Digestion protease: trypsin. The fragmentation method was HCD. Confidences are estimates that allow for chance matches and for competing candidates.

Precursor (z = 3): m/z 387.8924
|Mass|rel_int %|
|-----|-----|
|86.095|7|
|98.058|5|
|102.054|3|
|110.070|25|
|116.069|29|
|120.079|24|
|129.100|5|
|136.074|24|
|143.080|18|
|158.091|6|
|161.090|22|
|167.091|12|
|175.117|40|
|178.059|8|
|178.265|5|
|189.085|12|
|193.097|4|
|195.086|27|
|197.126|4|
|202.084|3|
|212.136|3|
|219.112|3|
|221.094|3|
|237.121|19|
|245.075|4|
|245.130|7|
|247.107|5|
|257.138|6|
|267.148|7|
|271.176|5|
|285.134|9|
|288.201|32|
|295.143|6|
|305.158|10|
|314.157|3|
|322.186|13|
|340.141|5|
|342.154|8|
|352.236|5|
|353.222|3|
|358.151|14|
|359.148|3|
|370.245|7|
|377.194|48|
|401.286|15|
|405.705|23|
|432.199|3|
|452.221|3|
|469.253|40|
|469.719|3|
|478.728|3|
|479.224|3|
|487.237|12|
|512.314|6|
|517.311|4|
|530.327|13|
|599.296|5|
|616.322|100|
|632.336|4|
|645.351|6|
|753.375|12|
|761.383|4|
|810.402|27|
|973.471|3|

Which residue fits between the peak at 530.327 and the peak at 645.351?
Between the peaks lies a gap of 115.024, matching aspartate (D), for which the residue mass is 115.027.

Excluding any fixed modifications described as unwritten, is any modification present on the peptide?
No reportable modification.

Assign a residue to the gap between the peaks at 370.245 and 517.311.
Peak-to-peak difference 147.066; matches phenylalanine (F), residue mass 147.068.

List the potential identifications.
KLQFDEILR - 0.99

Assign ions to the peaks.
imm L/I (86.10) | imm E (102.05) | imm F (120.08) | y1-NH3+ (158.09) | y1+ (175.12) | y2-NH3+ (271.18) | y2+ (288.20) | b3-H2O+ (352.24) | b3+ (370.25) | y3+ (401.29) | y4-H2O+ (512.31) | b4+ (517.31) | y4+ (530.33) | b5+ (632.34) | y5+ (645.35) | b6+ (761.38)
Apparently also in the isolation window: STYGHFFFR, 3+, precursor 387.85. Ions: b2+ (189.09) | y2+ (322.19) | y3+ (469.25) | y4+ (616.32) | y5+ (753.38) | y6+ (810.40)